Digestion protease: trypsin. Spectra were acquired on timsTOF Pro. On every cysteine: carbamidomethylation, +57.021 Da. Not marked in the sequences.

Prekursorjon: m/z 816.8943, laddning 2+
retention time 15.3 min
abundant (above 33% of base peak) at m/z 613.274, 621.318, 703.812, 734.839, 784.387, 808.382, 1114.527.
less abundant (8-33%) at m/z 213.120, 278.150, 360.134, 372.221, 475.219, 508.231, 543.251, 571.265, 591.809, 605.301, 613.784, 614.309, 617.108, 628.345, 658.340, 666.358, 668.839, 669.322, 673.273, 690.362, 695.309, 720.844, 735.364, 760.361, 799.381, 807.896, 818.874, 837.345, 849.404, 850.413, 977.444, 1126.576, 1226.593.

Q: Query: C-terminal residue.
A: Lysine, symbol K.

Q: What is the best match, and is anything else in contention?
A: LLYEHQNNLTEMK (confidence 0.99)

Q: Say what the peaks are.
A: 278.150 y(2) +MK, 508.231 y(4) +TE, 621.318 y(5) +L, 735.364 y(6) +N, 849.404 y(7) +N, 977.444 y(8) +Q, 1114.527 y(9) +H, 703.812 y(11) 2+ +YE, 760.361 y(12) 2+ +L, 784.387 b(6), 1226.593 b(10), 613.274 y(10)-H2O 2+, 613.784 y(10)-NH3 2+, 695.309 y(11)-NH3 2+, 372.221 b(3)-H2O, 605.301 b(10)-NH3 2+, 669.322 b(11)-H2O 2+, 734.839 b(12)-H2O 2+, 807.896 precursor-H2O 2+, 808.382 precursor-NH3 2+, 475.219 internal LTEM, 543.251 internal LYEH